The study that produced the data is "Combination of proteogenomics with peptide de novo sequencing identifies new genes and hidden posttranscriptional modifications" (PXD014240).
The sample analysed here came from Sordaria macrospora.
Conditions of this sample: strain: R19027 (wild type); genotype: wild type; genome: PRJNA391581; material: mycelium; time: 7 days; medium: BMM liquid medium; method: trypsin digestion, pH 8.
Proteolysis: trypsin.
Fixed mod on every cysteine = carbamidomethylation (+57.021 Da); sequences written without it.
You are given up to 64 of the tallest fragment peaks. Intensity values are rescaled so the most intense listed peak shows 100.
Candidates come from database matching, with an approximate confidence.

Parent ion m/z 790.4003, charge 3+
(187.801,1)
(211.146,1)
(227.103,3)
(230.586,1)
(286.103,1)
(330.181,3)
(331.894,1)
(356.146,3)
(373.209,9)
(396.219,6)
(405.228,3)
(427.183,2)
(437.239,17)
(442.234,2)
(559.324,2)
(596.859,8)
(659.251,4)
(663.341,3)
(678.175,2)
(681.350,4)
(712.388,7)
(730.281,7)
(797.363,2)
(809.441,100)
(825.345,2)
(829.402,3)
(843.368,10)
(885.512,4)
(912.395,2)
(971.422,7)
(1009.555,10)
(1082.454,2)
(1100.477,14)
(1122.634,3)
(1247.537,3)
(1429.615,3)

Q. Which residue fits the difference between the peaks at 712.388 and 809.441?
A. Delta = 97.053; match: proline (P) (residue mass 97.053).

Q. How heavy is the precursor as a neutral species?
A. Take the m/z, subtract 1.00728, multiply what remains by 3, and you get 2368.179 Da.

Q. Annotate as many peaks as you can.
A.
211.146  internal IP
227.103  internal PE
286.103  b3-H2O
356.146  internal PEE
373.209  y3
396.219  y7-H2O++
405.228  y7++
427.183  internal PEEA
437.239  internal PPLE
659.251  b6
712.388  y6
730.281  b7
809.441  y7
843.368  b8
971.422  b9
1009.555  y9
1082.454  b10-H2O
1100.477  b10
1122.634  y10
1247.537  b11

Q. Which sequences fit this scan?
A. TSDPEEALQEFLSIPPLEPEK
Conf.: 99%

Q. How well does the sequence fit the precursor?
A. The mass error is +4.4 ppm, as the calculated m/z is 790.3968.